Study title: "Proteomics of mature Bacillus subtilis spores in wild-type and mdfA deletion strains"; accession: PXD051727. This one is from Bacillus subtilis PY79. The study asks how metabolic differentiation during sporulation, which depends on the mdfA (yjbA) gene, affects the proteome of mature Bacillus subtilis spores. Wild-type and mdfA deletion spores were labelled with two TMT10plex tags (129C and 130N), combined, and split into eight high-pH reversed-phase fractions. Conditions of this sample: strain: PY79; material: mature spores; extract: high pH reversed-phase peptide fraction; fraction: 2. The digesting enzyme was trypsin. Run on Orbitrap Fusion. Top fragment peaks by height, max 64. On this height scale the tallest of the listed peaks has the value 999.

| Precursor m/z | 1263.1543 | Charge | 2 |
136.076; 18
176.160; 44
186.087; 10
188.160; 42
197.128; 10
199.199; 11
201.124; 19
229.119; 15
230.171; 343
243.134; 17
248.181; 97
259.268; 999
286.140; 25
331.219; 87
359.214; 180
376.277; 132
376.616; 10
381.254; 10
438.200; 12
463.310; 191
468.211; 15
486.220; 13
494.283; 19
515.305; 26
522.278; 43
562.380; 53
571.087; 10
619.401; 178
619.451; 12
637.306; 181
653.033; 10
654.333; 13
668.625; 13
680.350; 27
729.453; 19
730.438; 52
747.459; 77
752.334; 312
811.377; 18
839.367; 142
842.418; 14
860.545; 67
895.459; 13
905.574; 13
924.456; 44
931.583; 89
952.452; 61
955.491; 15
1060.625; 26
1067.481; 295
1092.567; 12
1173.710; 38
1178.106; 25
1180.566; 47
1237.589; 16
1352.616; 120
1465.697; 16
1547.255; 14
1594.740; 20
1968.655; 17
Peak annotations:
* 376.277 = y1+
* 463.310 = y2+
* 562.380 = y3+
* 619.401 = y4+
* 747.459 = y5+
* 860.545 = y6+
* 931.583 = y7+
* 1060.625 = y8+
* 1173.710 = y9+
* 359.214 = b1+
* 522.278 = b2+
* 637.306 = b3+
* 752.334 = b4+
* 839.367 = b5+
* 952.452 = b6+
* 1067.481 = b7+
* 1180.566 = b8+
* 1237.589 = b9+
* 1352.616 = b10+
* 1465.697 = b11+
* 1594.740 = b12+
* 729.453 = y5-H2O+
* 730.438 = y5-NH3+
* 331.219 = a1+
* 494.283 = a2+
* 811.377 = a5+
* 924.456 = a6+
* 186.087 = int. QG
* 201.124 = int. SI
* 229.119 = int. ID
* 243.134 = int. IE
* 286.140 = int. DLG
* 136.076 = immonium Y
* 230.171 = intact tag
Top hit: (tmt)-EYDDSIDLGDIEALQGVSK(tmt) (prob. 99%)
Modifications: a TMT 6/10/11-plex tag on the N-terminus and a TMT 6/10/11-plex tag on K19
Formula: C104[13C]8H179N23[15N]2O40
Matched intensity: 66%
From protein: Zinc-dependent sulfurtransferase SufU (sufU, O32163)
Organism: Bacillus subtilis
Observed mass: 2524.294 Da
Order taken from the database: none